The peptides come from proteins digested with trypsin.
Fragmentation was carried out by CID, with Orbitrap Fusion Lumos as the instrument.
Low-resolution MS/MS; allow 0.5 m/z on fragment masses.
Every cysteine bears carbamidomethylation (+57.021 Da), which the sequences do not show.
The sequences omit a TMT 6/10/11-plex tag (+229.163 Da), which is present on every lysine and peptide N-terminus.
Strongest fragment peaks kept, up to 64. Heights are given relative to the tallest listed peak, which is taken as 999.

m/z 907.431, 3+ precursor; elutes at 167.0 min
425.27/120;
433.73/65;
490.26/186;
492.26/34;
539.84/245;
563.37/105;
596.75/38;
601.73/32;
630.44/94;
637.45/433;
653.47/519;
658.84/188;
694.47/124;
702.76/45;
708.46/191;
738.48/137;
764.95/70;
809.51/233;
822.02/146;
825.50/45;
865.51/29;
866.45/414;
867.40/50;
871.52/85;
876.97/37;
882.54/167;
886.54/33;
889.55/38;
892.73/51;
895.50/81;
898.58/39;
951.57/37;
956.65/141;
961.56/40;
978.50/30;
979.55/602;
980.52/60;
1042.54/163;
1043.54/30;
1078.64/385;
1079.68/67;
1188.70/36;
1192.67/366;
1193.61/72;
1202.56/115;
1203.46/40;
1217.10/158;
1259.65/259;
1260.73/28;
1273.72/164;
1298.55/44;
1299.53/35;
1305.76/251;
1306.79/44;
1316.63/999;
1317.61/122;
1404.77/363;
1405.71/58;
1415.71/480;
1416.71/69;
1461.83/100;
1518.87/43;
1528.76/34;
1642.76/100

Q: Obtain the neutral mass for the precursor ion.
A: 2719.271 Da = 3 × (m/z − 1.00728).

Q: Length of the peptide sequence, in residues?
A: Residue count: 23.

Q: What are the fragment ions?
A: 425.27 is y3, 492.26 is b2, 539.84 is b8²⁺, 563.37 is b3, 630.44 is y11²⁺, 637.45 is y5, 653.47 is b10²⁺, 658.84 is y12²⁺, 694.47 is b4, 708.46 is y13²⁺, 738.48 is y6, 764.95 is y14²⁺, 809.51 is b5, 822.02 is y15²⁺, 825.50 is y7, 865.51 is y8-NH3, 866.45 is b6, 867.40 is b6 isotope, 871.52 is y16²⁺, 882.54 is y8, 951.57 is a7, 956.65 is y18²⁺, 961.56 is b7-H2O, 979.55 is b7, 980.52 is b7 isotope, 1042.54 is y9, 1043.54 is y9 isotope, 1078.64 is b8, 1188.70 is y22²⁺, 1192.67 is b9, 1193.61 is b9 isotope, 1202.56 is y10, 1203.46 is y10 isotope, 1217.10 is b21²⁺, 1259.65 is y11, 1260.73 is y11 isotope, 1273.72 is b22²⁺, 1305.76 is b10, 1306.79 is b10 isotope, 1316.63 is y12, 1317.61 is y12 isotope, 1404.77 is b11, 1405.71 is b11 isotope, 1415.71 is y13, 1416.71 is y13 isotope, 1461.83 is b12, 1518.87 is b13, 1528.76 is y14, 1642.76 is y15

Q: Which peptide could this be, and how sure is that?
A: DFAMDGLVNIVGGCCGSTPDHIR
Match confidence: 99%

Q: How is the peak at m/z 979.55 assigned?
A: For m/z 979.55, the assignment is b7: the first 7 residues (DFAMDGL), charge 1+.

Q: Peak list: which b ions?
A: b2, b3, b4, b5, b6, b7, b8, b9, b10, b11, b12, b13, b21 and b22.